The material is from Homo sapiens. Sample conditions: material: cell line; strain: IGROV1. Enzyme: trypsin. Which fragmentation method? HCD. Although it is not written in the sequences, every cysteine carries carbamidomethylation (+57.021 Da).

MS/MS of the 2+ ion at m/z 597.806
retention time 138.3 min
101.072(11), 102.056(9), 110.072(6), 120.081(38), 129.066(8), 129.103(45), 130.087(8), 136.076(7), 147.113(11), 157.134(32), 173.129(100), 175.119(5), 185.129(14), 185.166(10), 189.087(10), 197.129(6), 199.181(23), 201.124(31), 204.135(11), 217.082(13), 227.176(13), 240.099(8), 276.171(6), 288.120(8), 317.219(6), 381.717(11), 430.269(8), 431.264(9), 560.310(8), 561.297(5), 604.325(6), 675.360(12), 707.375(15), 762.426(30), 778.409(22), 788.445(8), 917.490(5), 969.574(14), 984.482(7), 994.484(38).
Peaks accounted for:
147.11,y1 +K
204.14,y2 +G
317.22,y3 +L
431.26,y4 +N
560.31,y5 +E
707.38,y6 +F
778.41,y7 +A
994.48,y9 +SE
201.12,b2 +SL
129.10,y1-18
130.09,y1-17
173.13,a2
189.09,int(SE-28)
217.08,int(SE)
288.12,int(SEA)
102.06,imm E
120.08,imm F
Ranking:
1) SLSEAFENLGK - 0.99
PTMs: none | Elemental formula: C52H83N13O19 | Calculated monoisotopic mass: 1193.5928 Da | Backbone bonds with an ion: 8 of 10 | Organism: Homo sapiens